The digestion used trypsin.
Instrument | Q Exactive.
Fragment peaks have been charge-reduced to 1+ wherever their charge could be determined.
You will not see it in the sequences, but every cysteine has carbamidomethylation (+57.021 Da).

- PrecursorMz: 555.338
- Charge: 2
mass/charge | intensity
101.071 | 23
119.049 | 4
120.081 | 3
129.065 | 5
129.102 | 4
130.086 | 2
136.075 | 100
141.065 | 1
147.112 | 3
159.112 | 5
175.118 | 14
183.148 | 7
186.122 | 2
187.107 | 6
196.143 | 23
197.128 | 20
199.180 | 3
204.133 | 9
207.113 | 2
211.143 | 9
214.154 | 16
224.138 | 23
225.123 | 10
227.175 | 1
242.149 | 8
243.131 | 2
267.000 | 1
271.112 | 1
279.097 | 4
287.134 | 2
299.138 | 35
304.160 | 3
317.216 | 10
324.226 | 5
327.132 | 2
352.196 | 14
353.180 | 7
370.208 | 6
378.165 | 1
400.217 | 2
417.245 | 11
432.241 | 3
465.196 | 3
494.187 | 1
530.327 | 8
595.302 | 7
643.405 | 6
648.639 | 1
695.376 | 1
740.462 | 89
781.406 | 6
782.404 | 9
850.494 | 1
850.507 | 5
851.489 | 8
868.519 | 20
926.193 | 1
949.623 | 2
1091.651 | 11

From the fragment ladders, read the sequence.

For precursor m/z 555.338 and charge 2+: neutral mass 1108.661 Da.

The y ions, taken from the C-terminus, build up from water plus a proton (19.018):
y1 175.118: +156.100 = R
y2 304.160: +129.042 = E
y3 417.245: +113.085 = L/I
y4 530.327: +113.082 = L/I
y5 643.405: +113.078 = L/I
y6 740.462: +97.057 = P
y7 868.519: +128.057 = Q
Step from the last y ion to MH+: 241.15 = a gap that fits L/I + Q (order open)

b series, read from the N-terminus, beginning at a proton (1.007):
b2 242.149: +241.142 = a gap that fits L/I + Q (order open)
b3 370.208: +128.059 = Q

These steps get as far as [gap 241.142]QPLLLER, leaving the gaps open. Each L may be isoleucine.

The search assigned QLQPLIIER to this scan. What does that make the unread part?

Gap 241.142 -> QL (241.143)
Peptide mass: 1108.660 Da (calculated).

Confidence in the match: near certain, 99%
Ions assigned: 740.462: y6, 101.071: a1, 224.138: b2-H2O, 868.519: y7, 214.154: a2, 175.118: y1, 352.196: b3-H2O, 417.245: y3, 225.123: b2-NH3, 211.143: int. PL, 851.489: y7-NH3, 530.327: y4, 242.149: b2, 183.148: int. PL-CO, 353.180: b3-NH3, 370.208: b3, 643.405: y5, 324.226: int. PLI, 850.507: y7-H2O, 199.180: int. LI-CO, 304.160: y2, 287.134: y2-NH3, 400.217: y3-NH3, 243.131: int. IE, 227.175: int. LI